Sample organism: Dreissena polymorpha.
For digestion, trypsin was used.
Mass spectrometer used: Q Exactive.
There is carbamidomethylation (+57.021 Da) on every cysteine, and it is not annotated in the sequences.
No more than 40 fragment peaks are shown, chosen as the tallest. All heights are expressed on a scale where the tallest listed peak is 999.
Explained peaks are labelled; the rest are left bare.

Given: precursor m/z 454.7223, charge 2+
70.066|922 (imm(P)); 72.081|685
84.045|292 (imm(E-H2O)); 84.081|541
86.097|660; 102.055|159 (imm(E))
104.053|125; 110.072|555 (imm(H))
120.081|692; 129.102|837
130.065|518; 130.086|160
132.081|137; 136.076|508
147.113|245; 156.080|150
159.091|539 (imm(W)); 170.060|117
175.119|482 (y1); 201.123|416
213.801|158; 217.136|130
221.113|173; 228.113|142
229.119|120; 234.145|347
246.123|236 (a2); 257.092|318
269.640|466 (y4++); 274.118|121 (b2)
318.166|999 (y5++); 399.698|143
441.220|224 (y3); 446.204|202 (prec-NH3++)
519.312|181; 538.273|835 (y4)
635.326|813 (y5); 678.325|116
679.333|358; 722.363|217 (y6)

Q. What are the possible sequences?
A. WSPPHER (0.99)

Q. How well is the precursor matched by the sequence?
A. The calculated m/z is 454.7223, so the error is 0.0 ppm.

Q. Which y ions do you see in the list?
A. y1, y3, y4, y5 and y6.

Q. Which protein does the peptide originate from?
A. Major facilitator superfamily (MFS) profile domain-containing protein (DPMN_078907, A0A9D3YTF6), residues 283 to 289 (not unique: other genes encoding it, 1).